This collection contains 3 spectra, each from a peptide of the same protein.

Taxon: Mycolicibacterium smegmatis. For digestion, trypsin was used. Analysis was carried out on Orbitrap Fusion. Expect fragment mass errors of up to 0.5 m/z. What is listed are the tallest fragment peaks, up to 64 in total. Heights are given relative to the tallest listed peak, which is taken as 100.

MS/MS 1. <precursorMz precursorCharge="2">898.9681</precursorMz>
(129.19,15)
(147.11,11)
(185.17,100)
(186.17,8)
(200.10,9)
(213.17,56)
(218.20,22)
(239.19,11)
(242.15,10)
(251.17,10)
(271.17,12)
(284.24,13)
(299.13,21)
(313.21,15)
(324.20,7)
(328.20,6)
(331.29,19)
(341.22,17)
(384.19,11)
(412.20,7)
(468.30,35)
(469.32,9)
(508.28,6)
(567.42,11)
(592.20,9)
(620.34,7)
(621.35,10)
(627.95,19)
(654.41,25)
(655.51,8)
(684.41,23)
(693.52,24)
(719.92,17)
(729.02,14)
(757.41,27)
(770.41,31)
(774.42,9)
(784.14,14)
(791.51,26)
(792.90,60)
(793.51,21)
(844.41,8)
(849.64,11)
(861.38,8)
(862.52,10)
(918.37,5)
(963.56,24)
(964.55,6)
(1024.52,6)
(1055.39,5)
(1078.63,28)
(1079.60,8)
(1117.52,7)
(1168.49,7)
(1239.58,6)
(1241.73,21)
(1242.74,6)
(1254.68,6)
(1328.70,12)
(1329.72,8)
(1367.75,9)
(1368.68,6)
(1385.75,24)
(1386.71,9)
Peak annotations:
  147.11 y1
  218.20 y2
  331.29 y3
  468.30 y4
  567.42 y5
  654.41 y6
  791.51 y7
  862.52 y8
  963.56 y9
  1078.63 y10
  1241.73 y11
  621.35 y11^2
  1328.70 y12
  1385.75 y13
  693.52 y13^2
  729.02 y14^2
  757.41 y15^2
  792.90 y16^2
  849.64 y17^2
  213.17 b2
  284.24 b3
  341.22 b4
  412.20 b5
  469.32 b6
  1329.72 b14
  129.19 y1-18
  200.10 y2-18
  774.42 y7-17
  1367.75 y13-18
  684.41 y13-18^2
  719.92 y14-18^2
  324.20 b4-17
  918.37 b10-17
  185.17 a2
  313.21 a4 or y3-18
  655.51 y6 13C
  964.55 y9 13C
  1079.60 y10 13C
  1242.74 y11 13C
  1386.71 y13 13C
Peptide call: VIAGAGSYDTAHSVHLAK
Match confidence: 99%

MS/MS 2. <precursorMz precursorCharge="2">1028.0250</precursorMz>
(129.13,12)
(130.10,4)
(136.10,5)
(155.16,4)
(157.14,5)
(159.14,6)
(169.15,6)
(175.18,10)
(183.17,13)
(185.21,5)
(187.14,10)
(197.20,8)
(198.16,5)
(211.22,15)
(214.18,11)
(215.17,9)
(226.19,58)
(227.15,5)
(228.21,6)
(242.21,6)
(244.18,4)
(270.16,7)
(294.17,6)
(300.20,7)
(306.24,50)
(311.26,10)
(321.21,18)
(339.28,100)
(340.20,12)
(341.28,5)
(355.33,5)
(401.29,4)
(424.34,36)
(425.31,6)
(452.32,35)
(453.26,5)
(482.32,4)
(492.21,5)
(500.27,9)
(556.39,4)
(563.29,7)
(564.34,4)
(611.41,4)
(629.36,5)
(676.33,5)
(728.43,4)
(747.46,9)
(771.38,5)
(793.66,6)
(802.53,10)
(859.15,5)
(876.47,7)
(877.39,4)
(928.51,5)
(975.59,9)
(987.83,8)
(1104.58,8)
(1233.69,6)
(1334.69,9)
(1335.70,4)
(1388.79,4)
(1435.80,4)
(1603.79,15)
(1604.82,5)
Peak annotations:
  175.18 y1
  306.24 y2
  492.21 y4
  563.29 y5
  676.33 y6
  747.46 y7
  876.47 y8
  975.59 y9
  1104.58 y10
  1233.69 y11
  1334.69 y12
  1435.80 y13
  1603.79 y15
  802.53 y15^2
  859.15 y16^2
  211.22 b2
  339.28 b3
  452.32 b4
  157.14 y1-18
  321.21 b3-18
  183.17 a2
  311.26 a3
  424.34 a4
  453.26 b4 13C
  877.39 y8 13C
  1335.70 y12 13C
  1604.82 y15 13C
Peptide call: LPQIPATTEEVEALAADMR
Match confidence: 99%

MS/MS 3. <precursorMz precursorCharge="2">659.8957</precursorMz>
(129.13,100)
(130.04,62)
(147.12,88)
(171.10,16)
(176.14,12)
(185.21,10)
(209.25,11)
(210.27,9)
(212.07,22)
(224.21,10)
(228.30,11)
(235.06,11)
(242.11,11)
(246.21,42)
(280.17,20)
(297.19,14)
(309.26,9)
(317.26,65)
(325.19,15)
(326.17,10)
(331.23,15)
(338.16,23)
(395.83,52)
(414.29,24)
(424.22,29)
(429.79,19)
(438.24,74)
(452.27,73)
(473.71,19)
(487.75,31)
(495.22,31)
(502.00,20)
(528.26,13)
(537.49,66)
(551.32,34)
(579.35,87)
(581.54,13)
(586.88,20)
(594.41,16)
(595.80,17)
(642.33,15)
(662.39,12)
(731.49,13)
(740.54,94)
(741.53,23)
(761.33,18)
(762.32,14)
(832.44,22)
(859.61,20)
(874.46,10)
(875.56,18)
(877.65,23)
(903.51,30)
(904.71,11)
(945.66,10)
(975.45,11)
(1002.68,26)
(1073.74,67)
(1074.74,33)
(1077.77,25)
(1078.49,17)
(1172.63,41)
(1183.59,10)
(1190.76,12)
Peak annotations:
  147.12 y1
  246.21 y2
  317.26 y3
  740.54 y7
  877.65 y8
  1077.77 y10
  1190.76 y11
  595.80 y11^2
  242.11 b2
  579.35 b5
  395.83 b7^2
  903.51 b8
  452.27 b8^2
  1002.68 b9
  502.00 b9^2
  1073.74 b10
  537.49 b10^2
  1172.63 b11
  129.13 y1-18
  228.30 y2-18
  224.21 b2-18
  424.22 b4-18
  414.29 a4
  551.32 a5
  875.56 a8
  586.88 b11^2 or y11-18^2
  741.53 y7 13C
  904.71 b8 13C
  1074.74 b10 13C
Peptide call: KLAEHPNIVAVK
Match confidence: 99%

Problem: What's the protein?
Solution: 4-hydroxy-tetrahydrodipicolinate synthase (dapA, I7G0H6).

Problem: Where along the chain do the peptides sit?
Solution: VIAGAGSYDTAHSVHLAK (83-100), KLAEHPNIVAVK (160-171), LPQIPATTEEVEALAADMR (276-294).

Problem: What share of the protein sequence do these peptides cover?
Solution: Covered: 49 of 300 residues = 16%.